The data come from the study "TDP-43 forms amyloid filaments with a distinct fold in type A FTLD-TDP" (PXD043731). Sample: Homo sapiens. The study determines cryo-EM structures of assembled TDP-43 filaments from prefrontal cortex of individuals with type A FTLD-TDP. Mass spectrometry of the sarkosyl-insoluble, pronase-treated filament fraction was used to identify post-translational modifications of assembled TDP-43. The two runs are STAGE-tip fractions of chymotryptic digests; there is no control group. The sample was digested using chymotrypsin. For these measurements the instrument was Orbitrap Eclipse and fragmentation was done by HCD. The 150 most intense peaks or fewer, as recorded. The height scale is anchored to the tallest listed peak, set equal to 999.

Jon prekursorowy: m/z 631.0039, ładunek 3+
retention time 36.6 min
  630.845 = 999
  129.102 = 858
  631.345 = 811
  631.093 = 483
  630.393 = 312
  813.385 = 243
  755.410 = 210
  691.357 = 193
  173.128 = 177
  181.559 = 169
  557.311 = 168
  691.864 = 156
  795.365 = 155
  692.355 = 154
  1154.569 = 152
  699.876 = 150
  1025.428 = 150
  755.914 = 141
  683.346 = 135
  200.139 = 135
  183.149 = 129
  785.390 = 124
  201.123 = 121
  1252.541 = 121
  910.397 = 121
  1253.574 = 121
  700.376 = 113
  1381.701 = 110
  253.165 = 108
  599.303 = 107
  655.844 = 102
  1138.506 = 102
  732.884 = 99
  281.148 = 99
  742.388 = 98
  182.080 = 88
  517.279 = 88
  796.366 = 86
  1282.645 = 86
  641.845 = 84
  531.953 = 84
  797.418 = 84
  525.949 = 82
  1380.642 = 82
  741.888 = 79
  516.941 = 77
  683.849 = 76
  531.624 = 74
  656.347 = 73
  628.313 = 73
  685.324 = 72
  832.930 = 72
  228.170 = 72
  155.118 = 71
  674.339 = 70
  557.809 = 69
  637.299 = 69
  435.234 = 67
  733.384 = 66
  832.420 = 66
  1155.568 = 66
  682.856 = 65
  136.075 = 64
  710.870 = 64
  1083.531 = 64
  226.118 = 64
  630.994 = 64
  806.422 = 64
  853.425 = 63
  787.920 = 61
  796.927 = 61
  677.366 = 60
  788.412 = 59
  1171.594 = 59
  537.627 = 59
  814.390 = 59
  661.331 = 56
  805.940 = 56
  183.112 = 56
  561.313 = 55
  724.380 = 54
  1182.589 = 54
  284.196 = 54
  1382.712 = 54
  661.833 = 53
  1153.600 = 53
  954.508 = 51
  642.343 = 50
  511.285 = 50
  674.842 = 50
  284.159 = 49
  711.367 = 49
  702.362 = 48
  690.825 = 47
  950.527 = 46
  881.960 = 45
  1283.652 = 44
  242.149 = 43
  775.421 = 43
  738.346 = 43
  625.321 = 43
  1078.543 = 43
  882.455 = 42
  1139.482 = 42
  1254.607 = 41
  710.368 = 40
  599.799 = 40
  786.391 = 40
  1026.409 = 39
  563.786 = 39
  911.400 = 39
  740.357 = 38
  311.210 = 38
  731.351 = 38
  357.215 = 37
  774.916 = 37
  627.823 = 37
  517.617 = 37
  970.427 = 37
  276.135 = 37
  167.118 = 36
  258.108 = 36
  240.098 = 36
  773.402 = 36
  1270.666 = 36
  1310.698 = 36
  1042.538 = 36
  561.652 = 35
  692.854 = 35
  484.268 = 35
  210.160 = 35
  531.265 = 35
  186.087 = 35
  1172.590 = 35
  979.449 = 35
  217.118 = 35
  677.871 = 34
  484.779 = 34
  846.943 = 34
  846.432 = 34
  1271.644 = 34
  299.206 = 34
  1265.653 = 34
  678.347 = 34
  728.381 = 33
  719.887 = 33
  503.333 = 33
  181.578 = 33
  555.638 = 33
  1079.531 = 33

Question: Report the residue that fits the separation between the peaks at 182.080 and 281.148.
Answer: Observed difference: 99.068. Matching residue: valine (V). Residue mass: 99.068.

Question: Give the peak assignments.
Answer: {"182.08": "y1 +Y", "281.15": "y2 +V", "832.42": "y15^2", "881.96": "y16^2 +V", "228.17": "b2 +KV", "357.22": "b3 +E", "563.79": "b10^2", "599.30": "b11^2 +A", "1310.70": "b12 +L", "655.84": "b12^2", "1381.70": "b13 +A", "691.36": "b13^2", "755.41": "b14^2 +K", "805.94": "b15^2 +T", "210.16": "b2-18", "682.86": "b13-17^2", "796.93": "b15-18^2", "797.42": "b15-17^2", "625.32": "precursor-17^3", "136.08": "imm. Y", "599.80": "b11^2+i", "656.35": "b12^2+i", "691.86": "b13^2+i", "755.91": "b14^2+i", "882.46": "y16^2+i", "1382.71": "b13+i"}

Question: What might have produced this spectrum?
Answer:
#1 KVEQANNARDALAKTVY (99%)
Probably co-isolated: KAVIVKNIDDGTSDRPY (3+), giving b2 200.14, b3 299.21, y3 435.23, y6 738.35, y7 795.37, y10 1138.51, y11 1252.54, y12 1380.64